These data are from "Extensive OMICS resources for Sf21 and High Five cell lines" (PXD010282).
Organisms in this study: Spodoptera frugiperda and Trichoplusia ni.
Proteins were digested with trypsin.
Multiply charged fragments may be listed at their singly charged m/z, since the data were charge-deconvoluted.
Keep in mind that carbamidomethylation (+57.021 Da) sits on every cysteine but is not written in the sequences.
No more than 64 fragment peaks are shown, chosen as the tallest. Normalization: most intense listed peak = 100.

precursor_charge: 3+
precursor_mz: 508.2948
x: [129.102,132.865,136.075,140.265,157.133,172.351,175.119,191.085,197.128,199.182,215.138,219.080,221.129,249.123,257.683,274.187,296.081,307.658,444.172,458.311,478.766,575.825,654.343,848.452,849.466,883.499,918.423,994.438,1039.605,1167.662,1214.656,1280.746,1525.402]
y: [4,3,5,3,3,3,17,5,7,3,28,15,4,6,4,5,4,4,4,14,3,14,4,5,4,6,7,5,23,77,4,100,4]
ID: ELLQRPEAQAIVR, secure, 99%
Formula: C66H115N21O20 | Precursor error: -0.1 ppm | Bonds covered: 7 of 12 | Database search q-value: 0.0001 | Protein's organism: Trichoplusia ni
Labelled peaks:
175.12: y1+
274.19: y2+
458.31: y4+
883.50: y8+
1039.61: y9+
1167.66: y10+
1280.75: y11+
575.83: y10-NH3++
848.45: b7-H2O+
215.14: a2+